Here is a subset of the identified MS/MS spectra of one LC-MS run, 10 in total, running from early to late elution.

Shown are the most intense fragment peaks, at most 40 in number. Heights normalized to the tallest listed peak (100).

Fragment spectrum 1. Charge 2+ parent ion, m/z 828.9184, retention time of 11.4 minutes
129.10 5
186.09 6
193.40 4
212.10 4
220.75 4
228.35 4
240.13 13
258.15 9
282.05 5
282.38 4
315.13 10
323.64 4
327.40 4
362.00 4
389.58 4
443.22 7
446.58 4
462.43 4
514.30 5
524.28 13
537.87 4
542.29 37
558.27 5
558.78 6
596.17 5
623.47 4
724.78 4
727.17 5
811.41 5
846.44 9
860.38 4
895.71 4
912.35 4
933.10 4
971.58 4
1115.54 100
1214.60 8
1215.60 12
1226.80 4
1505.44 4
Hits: {"GQEKVPGDSQQEAKR": 0.90}
Monoisotopic mass: 1655.8227 Da | Bond coverage: 5 of 14
Fragment annotation: 846.44 is y7; 1115.54 is y10; 558.27 is y10++; 1214.60 is y11; 186.09 is b2; 315.13 is b3; 443.22 is b4; 542.29 is b5; 524.28 is b5-H2O; 240.13 is EK-H2O internal; 258.15 is EK internal; 558.78 is y10++ M+1

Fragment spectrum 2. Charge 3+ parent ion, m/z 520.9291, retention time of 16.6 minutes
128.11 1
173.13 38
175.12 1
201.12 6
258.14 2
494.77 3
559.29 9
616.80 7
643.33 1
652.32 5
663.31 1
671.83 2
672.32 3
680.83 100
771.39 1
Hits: {"SIGADETVQGQGSRR": 0.90}
Monoisotopic mass: 1559.7652 Da | Bond coverage: 6 of 14
Fragment annotation: 175.12 is y1; 494.77 is y9++; 559.29 is y10++; 616.80 is y11++; 652.32 is y12++; 680.83 is y13++; 201.12 is b2; 258.14 is b3; 643.33 is y6-NH3; 771.39 is y7-NH3; 671.83 is y13-H2O++; 672.32 is y13-NH3++; 173.13 is a2

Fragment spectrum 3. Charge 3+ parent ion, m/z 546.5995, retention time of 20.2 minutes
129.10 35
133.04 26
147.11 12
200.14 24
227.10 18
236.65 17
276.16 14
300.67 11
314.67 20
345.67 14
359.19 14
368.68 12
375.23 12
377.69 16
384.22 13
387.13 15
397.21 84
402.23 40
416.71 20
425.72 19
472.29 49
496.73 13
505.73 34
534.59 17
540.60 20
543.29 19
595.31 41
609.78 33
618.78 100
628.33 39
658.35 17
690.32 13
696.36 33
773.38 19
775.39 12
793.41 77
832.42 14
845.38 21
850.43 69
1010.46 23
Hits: {"AKTTPEC(+57.02)GPTGYVEK": 0.99}
Monoisotopic mass: 1636.7767 Da | Bond coverage: 10 of 14
Fragment annotation: 147.11 is y1; 276.16 is y2; 375.23 is y3; 595.31 is y5; 696.36 is y6; 793.41 is y7; 397.21 is y7++; 850.43 is y8; 425.72 is y8++; 1010.46 is y9; 505.73 is y9++; 618.78 is y11++; 200.14 is b2; 402.23 is b4; 628.33 is b6; 314.67 is b6++; 845.38 is b8; 129.10 is y1-H2O; 775.39 is y7-H2O; 832.42 is y8-H2O; 416.71 is y8-H2O++; 496.73 is y9-H2O++; 609.78 is y11-H2O++; 384.22 is b4-H2O; 540.60 is precursor-H2O+++; 227.10 is PE internal; 387.13 is PEC(+57.02) internal; 133.04 is immonium C(cam)

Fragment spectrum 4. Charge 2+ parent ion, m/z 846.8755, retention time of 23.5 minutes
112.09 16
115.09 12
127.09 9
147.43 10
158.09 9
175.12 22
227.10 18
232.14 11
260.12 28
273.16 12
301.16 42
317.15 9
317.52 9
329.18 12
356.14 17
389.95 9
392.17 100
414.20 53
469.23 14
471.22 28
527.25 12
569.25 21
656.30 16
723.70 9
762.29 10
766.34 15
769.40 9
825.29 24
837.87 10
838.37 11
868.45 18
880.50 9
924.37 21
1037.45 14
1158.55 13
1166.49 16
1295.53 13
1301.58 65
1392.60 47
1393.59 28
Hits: {"SGRPEELVSC(+57.02)ADC(+57.02)GR": 0.99}
Monoisotopic mass: 1691.7356 Da | Bond coverage: 9 of 14
Fragment annotation: 175.12 is y1; 232.14 is y2; 392.17 is y3; 825.29 is y7; 924.37 is y8; 1037.45 is y9; 1166.49 is y10; 1295.53 is y11; 1392.60 is y12; 301.16 is b3; 527.25 is b5; 656.30 is b6; 868.45 is b8; 1301.58 is b12; 158.09 is y1-NH3; 766.34 is y13-NH3++; 273.16 is a3; 837.87 is precursor-H2O++; 838.37 is precursor-NH3++; 227.10 is PE internal; 356.14 is PEE internal; 469.23 is PEEL internal; 112.09 is immonium R-NH3

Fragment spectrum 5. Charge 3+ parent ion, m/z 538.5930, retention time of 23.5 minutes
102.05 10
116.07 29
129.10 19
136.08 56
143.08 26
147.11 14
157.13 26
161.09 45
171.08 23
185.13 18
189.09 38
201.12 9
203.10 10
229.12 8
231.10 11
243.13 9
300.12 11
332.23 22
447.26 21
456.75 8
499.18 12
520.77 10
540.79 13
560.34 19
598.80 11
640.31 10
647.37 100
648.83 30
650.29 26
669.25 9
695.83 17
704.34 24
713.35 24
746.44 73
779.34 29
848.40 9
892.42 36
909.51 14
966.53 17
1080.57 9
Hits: {"STETDNGYVSLDGKK": 0.99}
Monoisotopic mass: 1612.7580 Da | Bond coverage: 11 of 14
Fragment annotation: 147.11 is y1; 332.23 is y3; 447.26 is y4; 560.34 is y5; 647.37 is y6; 746.44 is y7; 909.51 is y8; 966.53 is y9; 1080.57 is y10; 540.79 is y10++; 648.83 is y12++; 713.35 is y13++; 189.09 is b2; 129.10 is y1-H2O; 640.31 is y12-NH3++; 704.34 is y13-H2O++; 171.08 is b2-H2O; 300.12 is b3-H2O; 161.09 is a2; 201.12 is SL internal; 203.10 is TE-CO internal; 229.12 is LD internal; 231.10 is TE internal; 102.05 is immonium E; 136.08 is immonium Y

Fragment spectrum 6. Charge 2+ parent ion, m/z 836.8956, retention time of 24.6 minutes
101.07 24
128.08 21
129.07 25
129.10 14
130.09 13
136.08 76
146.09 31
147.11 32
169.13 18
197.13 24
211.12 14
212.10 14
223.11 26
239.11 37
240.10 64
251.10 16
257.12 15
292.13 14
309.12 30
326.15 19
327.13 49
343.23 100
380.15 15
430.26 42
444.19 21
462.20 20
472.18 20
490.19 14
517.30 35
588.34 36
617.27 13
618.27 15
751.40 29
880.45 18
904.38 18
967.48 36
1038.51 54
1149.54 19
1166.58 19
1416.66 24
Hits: {"QQSYQASEYASSPVK": 0.99}
Monoisotopic mass: 1671.7740 Da | Bond coverage: 11 of 14
Fragment annotation: 147.11 is y1; 343.23 is y3; 430.26 is y4; 517.30 is y5; 588.34 is y6; 751.40 is y7; 880.45 is y8; 967.48 is y9; 1038.51 is y10; 1166.58 is y11; 1416.66 is y13; 257.12 is b2; 129.10 is y1-H2O; 130.09 is y1-NH3; 1149.54 is y11-NH3; 239.11 is b2-H2O; 240.10 is b2-NH3; 326.15 is b3-H2O; 327.13 is b3-NH3; 490.19 is b4-NH3; 617.27 is b5-H2O; 904.38 is b8-H2O; 101.07 is a1; 169.13 is PV-CO internal; 197.13 is PV internal; 223.11 is SY-CO internal; 251.10 is SY internal; 292.13 is YQ internal; 380.15 is SEY internal; 136.08 is immonium Y

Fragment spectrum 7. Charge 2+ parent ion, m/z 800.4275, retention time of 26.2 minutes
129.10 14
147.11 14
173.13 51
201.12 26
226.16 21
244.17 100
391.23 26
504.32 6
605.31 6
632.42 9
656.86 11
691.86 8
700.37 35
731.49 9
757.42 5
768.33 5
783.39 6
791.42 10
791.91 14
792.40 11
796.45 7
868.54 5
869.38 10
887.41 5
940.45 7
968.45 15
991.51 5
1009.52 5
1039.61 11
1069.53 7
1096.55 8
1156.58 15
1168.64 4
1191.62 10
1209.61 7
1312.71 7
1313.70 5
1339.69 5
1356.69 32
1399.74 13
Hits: {"SLSGSEGNHVKLFPK": 0.99}
Monoisotopic mass: 1598.8417 Da | Bond coverage: 11 of 14
Fragment annotation: 147.11 is y1; 244.17 is y2; 391.23 is y3; 504.32 is y4; 632.42 is y5; 731.49 is y6; 868.54 is y7; 1039.61 is y9; 1168.64 is y10; 1312.71 is y12; 656.86 is y12++; 1399.74 is y13; 700.37 is y13++; 201.12 is b2; 869.38 is b9; 968.45 is b10; 1096.55 is b11; 1209.61 is b12; 605.31 is b12++; 1356.69 is b13; 129.10 is y1-H2O; 226.16 is y2-H2O; 691.86 is y13-NH3++; 1191.62 is b12-H2O; 1339.69 is b13-NH3; 173.13 is a2; 940.45 is a10; 791.42 is precursor-H2O++; 791.91 is precursor-NH3++

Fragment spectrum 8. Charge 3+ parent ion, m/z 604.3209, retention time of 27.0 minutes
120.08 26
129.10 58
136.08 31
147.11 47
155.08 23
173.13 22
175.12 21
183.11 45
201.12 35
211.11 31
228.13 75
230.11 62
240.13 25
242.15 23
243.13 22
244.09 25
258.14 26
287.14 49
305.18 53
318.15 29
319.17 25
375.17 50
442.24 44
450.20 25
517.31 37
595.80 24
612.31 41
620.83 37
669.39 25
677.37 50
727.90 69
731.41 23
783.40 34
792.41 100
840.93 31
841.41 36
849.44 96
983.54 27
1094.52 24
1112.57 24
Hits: {"LNETLQEWQKVHGTK": 0.99}
Monoisotopic mass: 1809.9373 Da | Bond coverage: 11 of 14
Fragment annotation: 147.11 is y1; 305.18 is y3; 442.24 is y4; 669.39 is y6; 983.54 is y8; 1112.57 is y9; 620.83 is y10++; 677.37 is y11++; 727.90 is y12++; 792.41 is y13++; 849.44 is y14++; 228.13 is b2; 129.10 is y1-H2O; 612.31 is y10-NH3++; 783.40 is y13-H2O++; 840.93 is y14-NH3++; 211.11 is b2-NH3; 242.15 is LQ internal; 244.09 is NE internal

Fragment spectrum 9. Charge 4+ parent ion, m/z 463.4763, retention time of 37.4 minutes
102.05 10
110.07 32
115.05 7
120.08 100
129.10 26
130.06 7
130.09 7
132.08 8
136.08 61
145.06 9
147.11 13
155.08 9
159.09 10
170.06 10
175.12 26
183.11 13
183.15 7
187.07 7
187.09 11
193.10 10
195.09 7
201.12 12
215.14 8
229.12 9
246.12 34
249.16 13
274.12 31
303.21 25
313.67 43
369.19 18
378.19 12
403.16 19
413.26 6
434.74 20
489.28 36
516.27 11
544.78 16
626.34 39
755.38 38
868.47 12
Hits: {"SWEVNFGYIEHGEKR": 0.99}
Monoisotopic mass: 1849.8747 Da | Bond coverage: 10 of 14
Fragment annotation: 175.12 is y1; 303.21 is y2; 489.28 is y4; 626.34 is y5; 313.67 is y5++; 755.38 is y6; 378.19 is y6++; 868.47 is y7; 434.74 is y7++; 516.27 is y8++; 544.78 is y9++; 274.12 is b2; 403.16 is b3; 369.19 is y6-H2O++; 246.12 is a2; 187.07 is GE internal; 195.09 is HG internal; 201.12 is EV-CO internal; 229.12 is EV internal; 102.05 is immonium E; 110.07 is immonium H; 120.08 is immonium F; 136.08 is immonium Y; 159.09 is immonium W

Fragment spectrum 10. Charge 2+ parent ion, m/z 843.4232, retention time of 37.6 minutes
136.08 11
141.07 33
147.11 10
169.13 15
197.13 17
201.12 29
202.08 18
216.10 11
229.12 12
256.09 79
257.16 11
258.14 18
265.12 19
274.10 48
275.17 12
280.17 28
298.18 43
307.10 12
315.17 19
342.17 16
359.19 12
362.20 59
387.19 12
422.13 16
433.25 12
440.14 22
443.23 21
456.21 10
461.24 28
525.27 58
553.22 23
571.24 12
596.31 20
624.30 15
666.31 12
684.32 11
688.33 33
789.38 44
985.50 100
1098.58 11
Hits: {"GTDLSNLPVTYYSQK": 0.99}
Monoisotopic mass: 1684.8308 Da | Bond coverage: 10 of 14
Fragment annotation: 147.11 is y1; 275.17 is y2; 362.20 is y3; 525.27 is y4; 688.33 is y5; 789.38 is y6; 985.50 is y8; 1098.58 is y9; 274.10 is b3; 387.19 is b4; 257.16 is y2-H2O; 258.14 is y2-NH3; 141.07 is b2-H2O; 256.09 is b3-H2O; 456.21 is b5-H2O; 571.24 is b6-NH3; 684.32 is b7-NH3; 359.19 is a4; 169.13 is PV-CO internal; 197.13 is PV internal; 201.12 is LS internal; 202.08 is SN internal; 216.10 is SQ internal; 229.12 is DL internal; 265.12 is TY internal; 280.17 is PVT-H2O internal; 298.18 is PVT internal; 315.17 is LSN internal; 461.24 is PVTY internal; 624.30 is PVTYY internal; 136.08 is immonium Y

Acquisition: The sample: run type: standard. Precursors were fragmented using HCD. Origin: chemical peptide synthesis.